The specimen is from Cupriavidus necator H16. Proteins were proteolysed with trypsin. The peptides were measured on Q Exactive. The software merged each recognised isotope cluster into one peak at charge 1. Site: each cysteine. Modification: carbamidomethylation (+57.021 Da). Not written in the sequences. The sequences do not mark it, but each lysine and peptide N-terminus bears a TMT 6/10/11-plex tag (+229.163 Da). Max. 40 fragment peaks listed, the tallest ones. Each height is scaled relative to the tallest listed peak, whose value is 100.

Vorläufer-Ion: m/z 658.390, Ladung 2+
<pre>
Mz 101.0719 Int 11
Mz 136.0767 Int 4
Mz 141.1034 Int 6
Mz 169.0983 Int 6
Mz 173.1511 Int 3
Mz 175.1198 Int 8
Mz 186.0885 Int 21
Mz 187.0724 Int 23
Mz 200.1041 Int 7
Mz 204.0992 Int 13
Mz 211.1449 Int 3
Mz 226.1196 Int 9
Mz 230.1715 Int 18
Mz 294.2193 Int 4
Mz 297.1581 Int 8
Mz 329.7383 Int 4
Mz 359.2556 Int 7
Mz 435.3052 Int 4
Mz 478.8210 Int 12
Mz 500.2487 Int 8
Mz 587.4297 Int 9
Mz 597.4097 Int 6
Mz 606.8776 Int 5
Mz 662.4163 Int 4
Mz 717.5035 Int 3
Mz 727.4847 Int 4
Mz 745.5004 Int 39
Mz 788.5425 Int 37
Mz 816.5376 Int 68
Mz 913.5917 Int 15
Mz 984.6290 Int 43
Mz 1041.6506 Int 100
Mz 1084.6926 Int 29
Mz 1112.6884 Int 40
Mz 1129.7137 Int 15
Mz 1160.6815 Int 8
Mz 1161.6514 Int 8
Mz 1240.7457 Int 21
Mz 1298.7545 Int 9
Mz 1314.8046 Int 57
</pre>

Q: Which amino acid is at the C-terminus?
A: G, that is, glycine.

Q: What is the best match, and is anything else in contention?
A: {"KASAPAGAQG": "99%"}

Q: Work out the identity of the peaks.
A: 101.0719 is imm Q | 141.1034 is internal-AP-CO | 169.0983 is internal-AP | 186.0885 is y2-H2O | 187.0724 is y2-NH3 | 200.1041 is internal-AQ | 204.0992 is y2 | 226.1196 is internal-PAG | 230.1715 is whole tag | 297.1581 is internal-APAG | 500.2487 is y6 | 587.4297 is b1 | 717.5035 is a3 | 727.4847 is b3-H2O | 745.5004 is b3 | 788.5425 is a4 | 816.5376 is b4 | 913.5917 is b5 | 984.6290 is b6 | 1041.6506 is b7 | 1084.6926 is a8 | 1112.6884 is b8 | 1240.7457 is b9

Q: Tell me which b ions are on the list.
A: b1, b3, b4, b5, b6, b7, b8 and b9.